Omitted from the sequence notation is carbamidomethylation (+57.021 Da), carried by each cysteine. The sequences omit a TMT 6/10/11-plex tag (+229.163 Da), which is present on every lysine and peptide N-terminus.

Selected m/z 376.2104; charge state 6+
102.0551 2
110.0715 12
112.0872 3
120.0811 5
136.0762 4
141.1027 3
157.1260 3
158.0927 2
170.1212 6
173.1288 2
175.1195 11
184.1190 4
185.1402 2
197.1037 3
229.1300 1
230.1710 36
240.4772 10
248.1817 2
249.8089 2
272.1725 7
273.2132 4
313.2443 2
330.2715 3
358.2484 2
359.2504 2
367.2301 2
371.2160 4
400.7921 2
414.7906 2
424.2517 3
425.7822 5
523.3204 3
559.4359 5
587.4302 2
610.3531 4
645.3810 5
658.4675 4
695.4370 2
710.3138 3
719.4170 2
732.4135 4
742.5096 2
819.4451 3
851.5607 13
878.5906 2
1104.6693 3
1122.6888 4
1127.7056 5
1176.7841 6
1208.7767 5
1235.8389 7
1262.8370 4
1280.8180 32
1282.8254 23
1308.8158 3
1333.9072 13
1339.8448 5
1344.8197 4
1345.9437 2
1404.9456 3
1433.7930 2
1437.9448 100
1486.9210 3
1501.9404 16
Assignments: intact tag = 230.1710, immonium H = 110.0715, y(1) = 175.1195, y(6) = 645.3810, b(4) = 610.3531, y(7) = 732.4135, y(3)-NH3 = 371.2160, b(1)++ = 184.1190, b(6) = 1104.6693, b(3) = 523.3204, immonium R-NH3 = 112.0872, y(8) = 819.4451, b(2) = 424.2517, b(1) = 367.2301, y(1)-NH3 = 158.0927, b(5)+++ = 249.8089, b(9) = 1433.7930
Rank 1: HGVSHKVDDSSGSIGRR (0.90)
Modified residues: only the fixed ones
Formula: C88[13C]8H160N30[15N]2O30
Bond coverage: 10 of 16
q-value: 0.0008
Protein match: Glycine--tRNA ligase (GARS1, P41250)
Location: 641-657
Taxon: Homo sapiens
Observed mass: 2251.219 Da
Order not fixed by the main ion series: V7-D9, G12-R16

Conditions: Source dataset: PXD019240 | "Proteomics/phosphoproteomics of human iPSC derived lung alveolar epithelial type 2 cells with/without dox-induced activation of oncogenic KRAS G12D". Biological source: Homo sapiens. Sample conditions: strain: iPSC line with NKX2-1 GFP and SFTPC tdTomato reporters; material: iPSC-derived alveolar epithelial type 2 cells; genotype: doxycycline-inducible KRAS G12D in AAVS1; extract: whole proteome; tmt mix: doxycycline vs vehicle. Protein cleavage by trypsin. Mass spectrometer used: Q Exactive HF-X. Fragment m/z values are singly charged equivalents where a charge could be assigned, and as recorded otherwise.